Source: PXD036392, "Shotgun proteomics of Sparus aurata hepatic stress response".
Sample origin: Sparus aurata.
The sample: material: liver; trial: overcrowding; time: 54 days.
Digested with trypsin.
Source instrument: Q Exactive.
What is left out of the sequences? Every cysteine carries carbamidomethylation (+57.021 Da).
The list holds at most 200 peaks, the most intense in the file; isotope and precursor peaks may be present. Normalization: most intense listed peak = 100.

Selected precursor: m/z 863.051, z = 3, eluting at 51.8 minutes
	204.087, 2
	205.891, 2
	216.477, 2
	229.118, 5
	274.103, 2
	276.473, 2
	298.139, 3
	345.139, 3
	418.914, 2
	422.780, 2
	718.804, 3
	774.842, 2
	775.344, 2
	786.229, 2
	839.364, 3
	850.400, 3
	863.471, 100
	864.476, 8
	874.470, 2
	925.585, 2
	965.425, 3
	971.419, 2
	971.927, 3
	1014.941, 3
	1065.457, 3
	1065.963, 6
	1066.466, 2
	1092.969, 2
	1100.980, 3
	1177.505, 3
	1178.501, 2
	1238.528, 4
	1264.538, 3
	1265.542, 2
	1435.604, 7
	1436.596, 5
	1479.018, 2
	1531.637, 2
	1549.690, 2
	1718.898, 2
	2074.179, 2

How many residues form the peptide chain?
The peptide is 24 residues long.

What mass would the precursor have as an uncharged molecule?
Subtract 1.00728 from the m/z and multiply the result by 3: 2586.131 Da.

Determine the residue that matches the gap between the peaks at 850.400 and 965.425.
The residue mass of aspartate (D) is 115.027, which matches the gap of 115.025.

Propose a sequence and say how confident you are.
IDSAATSTYEIGNSPDDRGQACMK
Estimated confidence: almost certain
Not ruled out: none found

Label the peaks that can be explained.
y7 at 850.400; y8 at 965.425; y10 at 1177.505; y11 at 1264.538; y13 at 1435.604; y14++ at 774.842; y15++ at 839.364; y17++ at 971.419; y18++ at 1014.941; y19++ at 1065.457; y20++ at 1100.980; b2 at 229.118; y14-NH3 at 1531.637; b3-H2O at 298.139; internal DSA at 274.103; internal DSAA at 345.139; y14++ 13C at 775.344; y17++ 13C at 971.927; y19++ 13C at 1065.963; y19++ 13C2 at 1066.466; y10 13C at 1178.501; y11 13C at 1265.542; y13 13C at 1436.596